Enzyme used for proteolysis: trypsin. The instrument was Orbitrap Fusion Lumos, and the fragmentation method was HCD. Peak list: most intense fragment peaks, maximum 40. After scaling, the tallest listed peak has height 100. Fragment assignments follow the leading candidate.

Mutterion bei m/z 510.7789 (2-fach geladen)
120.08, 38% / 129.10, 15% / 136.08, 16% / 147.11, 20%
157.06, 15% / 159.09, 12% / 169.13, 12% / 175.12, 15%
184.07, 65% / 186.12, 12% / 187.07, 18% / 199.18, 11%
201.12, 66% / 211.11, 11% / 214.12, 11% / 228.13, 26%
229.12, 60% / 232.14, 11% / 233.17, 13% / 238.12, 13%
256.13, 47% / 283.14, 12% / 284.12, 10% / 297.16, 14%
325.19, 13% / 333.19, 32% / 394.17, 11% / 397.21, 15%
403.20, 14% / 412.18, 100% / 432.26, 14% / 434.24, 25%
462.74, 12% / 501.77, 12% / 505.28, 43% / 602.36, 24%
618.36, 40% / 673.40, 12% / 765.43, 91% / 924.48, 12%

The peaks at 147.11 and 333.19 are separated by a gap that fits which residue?
For a gap of 186.08, the match is tryptophan (W), with residue mass 186.08.

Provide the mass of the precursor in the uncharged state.
The value is 1019.543 Da, the product of (m/z − 1.00728) and 2.

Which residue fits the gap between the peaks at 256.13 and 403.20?
Peak-to-peak difference 147.07; matches phenylalanine (F), residue mass 147.07.

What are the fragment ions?
765.43 -> y_6 | 256.13 -> b_2 | 505.28 -> y_4 | 618.36 -> y_5 | 120.08 -> imm F | 333.19 -> y_2 | 228.13 -> a_2 | 434.24 -> y_3 | 147.11 -> y_1 | 129.10 -> y_1-H2O | 157.06 -> b_1 | 403.20 -> b_3 | 238.12 -> b_2-H2O | 159.09 -> imm W | 501.77 -> parent-H2O++

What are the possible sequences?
{"[Formyl]-QVFLATWK": 0.90}

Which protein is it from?
AP-2 complex subunit beta (AP2B1, P63010), residues 835 to 842.